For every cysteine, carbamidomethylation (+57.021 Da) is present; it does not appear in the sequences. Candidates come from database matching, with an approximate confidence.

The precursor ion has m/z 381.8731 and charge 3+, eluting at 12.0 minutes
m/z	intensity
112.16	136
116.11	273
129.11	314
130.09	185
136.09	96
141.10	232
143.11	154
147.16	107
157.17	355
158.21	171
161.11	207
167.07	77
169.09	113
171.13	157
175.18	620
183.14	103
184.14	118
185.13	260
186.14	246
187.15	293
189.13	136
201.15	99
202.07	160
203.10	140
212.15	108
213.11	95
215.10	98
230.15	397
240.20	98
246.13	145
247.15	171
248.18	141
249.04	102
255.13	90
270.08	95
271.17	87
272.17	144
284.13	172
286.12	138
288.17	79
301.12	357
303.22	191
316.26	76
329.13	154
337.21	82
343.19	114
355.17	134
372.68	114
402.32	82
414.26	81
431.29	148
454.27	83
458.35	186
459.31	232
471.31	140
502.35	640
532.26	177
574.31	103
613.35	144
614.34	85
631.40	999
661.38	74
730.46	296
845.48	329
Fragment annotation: 175.18 = y1 | 303.22 = y2 | 431.29 = y3 | 502.35 = y4 | 631.40 = y5 | 316.26 = y5++ | 730.46 = y6 | 845.48 = y7 | 185.13 = b2 | 167.07 = b2-H2O | 157.17 = a2 or y1-H2O
Candidate: IANDVEAQKR
Chance of being right: 0.99
Chemical formula: C47H82N16O17 | Calculated mass: 1142.6044 Da | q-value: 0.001 | From protein: Uncharacterized protein (AB1Y20_013463, A0AB34IIB7) | Organism: Prymnesium parvum | Measured neutral mass: 1142.597 Da | Order taken from the database: I1-A2

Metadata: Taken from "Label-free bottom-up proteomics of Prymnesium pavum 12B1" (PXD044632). Source species: Prymnesium parvum. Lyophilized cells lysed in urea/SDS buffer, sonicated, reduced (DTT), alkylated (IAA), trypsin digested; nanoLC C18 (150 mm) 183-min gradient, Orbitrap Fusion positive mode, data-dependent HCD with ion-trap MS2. Sample details: strain: 12B1; material: lyophilized cell pellet; extract: tryptic peptides (urea/SDS lysate). enzyme=trypsin. How were the spectra acquired? On Orbitrap Fusion, using HCD. Fragment m/z values are accurate only to about 0.5.